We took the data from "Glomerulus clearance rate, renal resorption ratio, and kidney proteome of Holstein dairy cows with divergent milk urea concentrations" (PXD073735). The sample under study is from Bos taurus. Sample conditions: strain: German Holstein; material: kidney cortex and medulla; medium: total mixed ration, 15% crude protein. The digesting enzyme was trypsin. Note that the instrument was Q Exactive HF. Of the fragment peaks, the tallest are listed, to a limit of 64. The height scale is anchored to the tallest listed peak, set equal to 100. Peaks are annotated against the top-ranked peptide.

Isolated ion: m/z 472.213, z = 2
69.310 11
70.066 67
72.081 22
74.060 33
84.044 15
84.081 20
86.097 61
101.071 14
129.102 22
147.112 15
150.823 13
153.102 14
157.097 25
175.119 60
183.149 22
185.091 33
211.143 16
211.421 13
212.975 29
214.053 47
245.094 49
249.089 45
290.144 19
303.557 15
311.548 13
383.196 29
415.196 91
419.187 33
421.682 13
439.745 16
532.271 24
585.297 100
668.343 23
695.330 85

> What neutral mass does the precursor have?
Using (m/z − 1.00728) × 2, the mass is 942.411 Da.

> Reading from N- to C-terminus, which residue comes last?
The residue is arginine (R).

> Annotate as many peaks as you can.
695.330: y5, 86.097: imm. L/I, 175.119: y1, 249.089: b2, 419.187: y3, 74.060: a1, 185.091: b2-CH4SO, 532.271: y4, 290.144: y2, 84.044: imm. E-H2O, 421.682: y6²⁺

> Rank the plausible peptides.
TM[Oxidation]YLEDR - 99%

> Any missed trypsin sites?
No missed sites.